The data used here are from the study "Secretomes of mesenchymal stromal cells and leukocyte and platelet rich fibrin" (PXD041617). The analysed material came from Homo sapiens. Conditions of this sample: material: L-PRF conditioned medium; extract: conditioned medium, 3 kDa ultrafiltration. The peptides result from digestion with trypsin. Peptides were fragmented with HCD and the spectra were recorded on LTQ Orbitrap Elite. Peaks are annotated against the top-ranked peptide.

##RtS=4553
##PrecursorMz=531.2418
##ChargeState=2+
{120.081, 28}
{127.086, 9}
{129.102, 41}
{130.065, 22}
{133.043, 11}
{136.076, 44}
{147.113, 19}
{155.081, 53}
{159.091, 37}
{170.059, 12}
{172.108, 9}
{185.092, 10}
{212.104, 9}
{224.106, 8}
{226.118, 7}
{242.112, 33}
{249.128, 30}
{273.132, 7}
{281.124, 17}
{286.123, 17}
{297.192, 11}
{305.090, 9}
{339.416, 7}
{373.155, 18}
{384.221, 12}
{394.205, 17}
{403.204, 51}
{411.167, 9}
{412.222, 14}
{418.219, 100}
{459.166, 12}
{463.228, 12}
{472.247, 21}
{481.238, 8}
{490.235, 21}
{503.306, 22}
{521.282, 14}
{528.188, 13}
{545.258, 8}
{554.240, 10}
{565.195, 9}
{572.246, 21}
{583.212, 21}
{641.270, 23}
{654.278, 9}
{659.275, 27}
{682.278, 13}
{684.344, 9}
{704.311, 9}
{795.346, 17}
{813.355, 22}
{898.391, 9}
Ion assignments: 133.043 a1, 212.104 internal GPG, 242.112 internal SGP, 249.128 y2, 286.123 internal PGM, 305.090 b3, 373.155 internal SPGM, 403.204 y4, 459.166 b5, 490.235 y5, 554.240 b6-H2O, 572.246 b6, 641.270 b7-H2O, 659.275 b7, 795.346 b9-H2O, 813.355 b9
Peptide matches:
#1 C[+57.0215]SGPGLSPGMV	confident
Modifications: carbamidomethylation on C1 | Explained intensity: 33% | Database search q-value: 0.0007 | Taxon: Homo sapiens | Precursor neutral mass: 1060.469 Da | Termini: one end was not made by the enzyme